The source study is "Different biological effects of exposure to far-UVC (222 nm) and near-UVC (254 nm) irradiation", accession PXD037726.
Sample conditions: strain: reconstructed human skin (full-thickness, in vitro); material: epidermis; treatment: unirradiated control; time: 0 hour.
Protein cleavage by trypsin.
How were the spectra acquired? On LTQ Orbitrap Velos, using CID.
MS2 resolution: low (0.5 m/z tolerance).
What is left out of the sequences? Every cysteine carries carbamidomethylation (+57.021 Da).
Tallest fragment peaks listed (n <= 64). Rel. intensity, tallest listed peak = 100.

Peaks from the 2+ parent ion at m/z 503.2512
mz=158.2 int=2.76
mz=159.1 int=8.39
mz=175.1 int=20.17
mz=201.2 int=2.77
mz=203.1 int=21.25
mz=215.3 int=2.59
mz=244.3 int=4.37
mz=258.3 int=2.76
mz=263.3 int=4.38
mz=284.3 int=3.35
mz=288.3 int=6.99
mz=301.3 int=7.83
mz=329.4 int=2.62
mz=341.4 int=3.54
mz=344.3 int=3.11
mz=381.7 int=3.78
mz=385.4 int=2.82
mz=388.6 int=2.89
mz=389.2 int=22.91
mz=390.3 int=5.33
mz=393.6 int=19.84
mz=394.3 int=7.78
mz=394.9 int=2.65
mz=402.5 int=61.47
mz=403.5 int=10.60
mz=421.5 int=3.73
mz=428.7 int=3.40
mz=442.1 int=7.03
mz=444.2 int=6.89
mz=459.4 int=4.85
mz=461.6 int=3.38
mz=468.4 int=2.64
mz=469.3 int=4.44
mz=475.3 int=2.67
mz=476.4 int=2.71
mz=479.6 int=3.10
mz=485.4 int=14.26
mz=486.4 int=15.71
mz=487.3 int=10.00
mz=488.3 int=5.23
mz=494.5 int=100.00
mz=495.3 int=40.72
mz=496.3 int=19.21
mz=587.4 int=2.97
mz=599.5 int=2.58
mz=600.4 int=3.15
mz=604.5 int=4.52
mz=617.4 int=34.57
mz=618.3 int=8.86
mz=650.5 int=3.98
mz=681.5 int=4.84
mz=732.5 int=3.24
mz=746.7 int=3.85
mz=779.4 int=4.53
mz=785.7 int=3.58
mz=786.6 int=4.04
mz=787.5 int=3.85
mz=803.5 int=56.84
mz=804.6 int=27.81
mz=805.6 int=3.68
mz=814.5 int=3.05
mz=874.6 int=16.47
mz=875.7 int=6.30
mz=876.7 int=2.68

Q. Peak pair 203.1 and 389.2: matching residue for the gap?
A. With a residue mass of 186.1, tryptophan (W) matches the gap of 186.1.

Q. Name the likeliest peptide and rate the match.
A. MAWNTNLR
Probability correct: 0.99
Runners-up: n/a

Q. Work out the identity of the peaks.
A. {"288.3": "y2", "617.4": "y5", "803.5": "y6", "874.6": "y7", "203.1": "b2", "389.2": "b3", "604.5": "b5", "158.2": "y1-NH3", "599.5": "y5-H2O", "600.4": "y5-NH3", "587.4": "b5-NH3", "814.5": "b7-NH3", "175.1": "y1 or a2", "402.5": "y3 or y6(2+)", "485.4": "y4-H2O or b4-H2O", "486.4": "y4-NH3 or b4-NH3", "494.5": "parent-H2O(2+)", "159.1": "W immonium", "390.3": "b3 M+1", "618.3": "y5 M+1", "804.6": "y6 M+1", "875.7": "y7 M+1"}

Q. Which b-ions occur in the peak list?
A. b2, b3 and b5.